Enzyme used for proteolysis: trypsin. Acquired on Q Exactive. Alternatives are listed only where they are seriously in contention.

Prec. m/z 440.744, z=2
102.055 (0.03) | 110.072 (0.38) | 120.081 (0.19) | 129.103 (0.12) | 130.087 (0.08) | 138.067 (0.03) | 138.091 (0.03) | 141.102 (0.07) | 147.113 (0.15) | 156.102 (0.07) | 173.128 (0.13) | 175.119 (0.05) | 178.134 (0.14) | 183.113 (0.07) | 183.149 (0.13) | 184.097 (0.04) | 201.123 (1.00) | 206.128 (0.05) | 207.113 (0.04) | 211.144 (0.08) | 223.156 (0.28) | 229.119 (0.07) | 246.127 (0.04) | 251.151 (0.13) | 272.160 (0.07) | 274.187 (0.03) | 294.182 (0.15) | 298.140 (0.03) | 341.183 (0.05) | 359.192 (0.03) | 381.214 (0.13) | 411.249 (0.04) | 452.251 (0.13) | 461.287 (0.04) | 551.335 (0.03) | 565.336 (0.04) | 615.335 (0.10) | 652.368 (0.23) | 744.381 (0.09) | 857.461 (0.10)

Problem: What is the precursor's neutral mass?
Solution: M = (m/z − 1.00728) × 2 = 879.473 Da.

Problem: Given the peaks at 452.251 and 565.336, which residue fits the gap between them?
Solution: The residue mass of leucine or isoleucine (L/I) is 113.084, which matches the gap of 113.085.

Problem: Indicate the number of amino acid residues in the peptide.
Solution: It contains 8 residues.

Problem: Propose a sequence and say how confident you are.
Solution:
- DLSLASFK	confident, 99%

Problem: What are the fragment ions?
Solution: {"201.123": "a2", "652.368": "y6", "120.081": "Imm-F", "294.182": "y2", "147.113": "y1", "452.251": "y4", "381.214": "y3", "129.103": "y1-H2O", "130.087": "y1-NH3", "229.119": "b2", "272.160": "internal SLA", "565.336": "y5", "359.192": "internal SLAS", "298.140": "b3-H2O"}
Another precursor seems to contribute: HIPLIEGFHVR (3+, m/z 439.92): y1 175.119, b2 251.151, y2 274.187, y3 411.249, b4 461.287, y5 615.335, y6 744.381, y7 857.461